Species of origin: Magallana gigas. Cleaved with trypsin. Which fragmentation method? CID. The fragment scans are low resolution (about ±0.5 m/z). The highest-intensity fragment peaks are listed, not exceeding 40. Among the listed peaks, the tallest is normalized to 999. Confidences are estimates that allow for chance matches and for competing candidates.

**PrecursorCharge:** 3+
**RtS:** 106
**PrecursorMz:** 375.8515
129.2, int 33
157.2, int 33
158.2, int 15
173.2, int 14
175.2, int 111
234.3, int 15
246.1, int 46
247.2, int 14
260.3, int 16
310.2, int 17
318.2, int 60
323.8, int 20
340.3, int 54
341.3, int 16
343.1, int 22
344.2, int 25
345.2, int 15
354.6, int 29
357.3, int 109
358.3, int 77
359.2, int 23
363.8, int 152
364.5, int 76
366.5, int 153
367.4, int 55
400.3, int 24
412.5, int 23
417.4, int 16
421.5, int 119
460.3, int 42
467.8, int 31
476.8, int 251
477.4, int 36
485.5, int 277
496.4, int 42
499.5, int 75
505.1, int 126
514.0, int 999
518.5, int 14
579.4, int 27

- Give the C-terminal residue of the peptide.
  Lysine, symbol K.

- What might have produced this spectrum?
  VGQDGHDRGGK 0.98

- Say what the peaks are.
  y(7)++ = 363.8 | y(8)++ = 421.5 | y(9)++ = 485.5 | y(10)++ = 514.0 | b(2)+ = 157.2 | y(10)-H2O++ or y(10)-NH3++ = 505.1

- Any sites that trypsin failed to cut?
  1; cleavage was missed after R8.